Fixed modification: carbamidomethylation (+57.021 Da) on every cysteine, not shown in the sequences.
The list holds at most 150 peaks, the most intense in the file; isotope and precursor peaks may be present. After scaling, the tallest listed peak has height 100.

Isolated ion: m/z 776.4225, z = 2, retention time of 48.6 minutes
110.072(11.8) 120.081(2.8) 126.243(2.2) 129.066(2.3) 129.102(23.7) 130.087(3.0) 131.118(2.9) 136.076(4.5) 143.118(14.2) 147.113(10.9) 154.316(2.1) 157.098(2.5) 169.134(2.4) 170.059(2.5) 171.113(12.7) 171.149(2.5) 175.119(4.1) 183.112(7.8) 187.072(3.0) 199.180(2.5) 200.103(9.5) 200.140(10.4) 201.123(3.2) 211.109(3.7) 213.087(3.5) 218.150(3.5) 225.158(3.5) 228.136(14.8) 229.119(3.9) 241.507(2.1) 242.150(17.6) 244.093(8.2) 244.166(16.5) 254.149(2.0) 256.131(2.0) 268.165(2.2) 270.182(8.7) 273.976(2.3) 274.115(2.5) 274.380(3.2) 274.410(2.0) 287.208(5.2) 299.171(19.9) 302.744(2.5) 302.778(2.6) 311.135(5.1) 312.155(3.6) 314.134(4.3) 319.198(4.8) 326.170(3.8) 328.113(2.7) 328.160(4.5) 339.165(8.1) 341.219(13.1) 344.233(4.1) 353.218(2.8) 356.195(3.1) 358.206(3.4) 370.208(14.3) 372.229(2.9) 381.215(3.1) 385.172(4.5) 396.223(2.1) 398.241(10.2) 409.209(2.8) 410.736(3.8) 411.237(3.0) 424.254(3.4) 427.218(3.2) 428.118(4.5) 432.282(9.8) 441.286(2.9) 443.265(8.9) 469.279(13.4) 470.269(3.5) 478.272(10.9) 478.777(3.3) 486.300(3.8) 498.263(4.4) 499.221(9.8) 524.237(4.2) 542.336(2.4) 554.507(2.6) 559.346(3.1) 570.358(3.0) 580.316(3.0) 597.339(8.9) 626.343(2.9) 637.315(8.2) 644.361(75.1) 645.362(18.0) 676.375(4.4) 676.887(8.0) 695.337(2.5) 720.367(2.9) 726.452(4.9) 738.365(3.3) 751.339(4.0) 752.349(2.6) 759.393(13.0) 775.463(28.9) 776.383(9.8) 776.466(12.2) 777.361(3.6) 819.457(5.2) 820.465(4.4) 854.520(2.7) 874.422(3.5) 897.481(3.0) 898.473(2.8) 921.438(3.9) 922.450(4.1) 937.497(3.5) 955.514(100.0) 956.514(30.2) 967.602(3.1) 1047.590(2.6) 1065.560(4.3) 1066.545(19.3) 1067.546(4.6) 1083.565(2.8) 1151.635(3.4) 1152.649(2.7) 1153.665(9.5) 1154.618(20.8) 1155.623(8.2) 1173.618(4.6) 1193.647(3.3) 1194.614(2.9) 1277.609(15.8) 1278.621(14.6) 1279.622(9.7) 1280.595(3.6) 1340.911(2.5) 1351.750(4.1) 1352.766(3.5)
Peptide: VGLQAQPVDPDLTAK
Probability correct: 99%
PTMs: none; Precursor error: +0.0 ppm; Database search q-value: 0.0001; Organism: Drosophila melanogaster; Observed mass: 1550.830 Da; Order not shown by the fragments: V1-G2, P7-V8, P10-D11
Annotation: y1+ +K (147.113); y2+ +A (218.150); y3+ +T (319.198); y4+ +L (432.282); y6+ +PD (644.361); y7+ +D (759.393); y9+ +PV (955.514); y10+ +Q (1083.565); y11+ +A (1154.618); b2+ +VG (157.098); b3+ +L (270.182); b4+ +Q (398.241); b5+ +A (469.279); b6+ +Q (597.339); y1-NH3+ (130.087); y2-H2O+ (200.140); y2-NH3+ (201.123); y9-H2O+ (937.497); y10-H2O+ (1065.560); y10-NH3+ (1066.545); b4-NH3+ (381.215); b6-NH3+ (580.316); b7-H2O+ (676.375); a2+ (129.102); a5+ (441.286); GL-CO internal (143.118); GL internal (171.113); QA internal (200.103); DP internal (213.087); DL internal (229.119); LQ internal (242.150); GLQ internal (299.171); PVD internal (312.155); PDL internal (326.170); DPD internal (328.113); QAQ internal (328.160); GLQA internal (370.208); AQPV internal (396.223); PVDP internal (409.209); PDLT internal (427.218); PVDPD internal (524.237); y6+ isotope (645.362); y9+ isotope (956.514); y10-NH3+ isotope (1067.546); y11+ isotope (1155.623)

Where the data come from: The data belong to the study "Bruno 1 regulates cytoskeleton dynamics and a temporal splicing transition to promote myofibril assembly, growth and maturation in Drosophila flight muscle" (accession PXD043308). This one is from Drosophila melanogaster. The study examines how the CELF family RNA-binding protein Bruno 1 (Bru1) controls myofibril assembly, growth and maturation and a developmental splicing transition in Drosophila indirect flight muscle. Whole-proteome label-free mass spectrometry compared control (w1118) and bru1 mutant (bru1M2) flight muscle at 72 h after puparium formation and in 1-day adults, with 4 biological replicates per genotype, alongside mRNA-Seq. Sample details: material: flight muscle. Peptides were produced with trypsin as the protease. Precursors were fragmented using HCD; instrument: Q Exactive HF.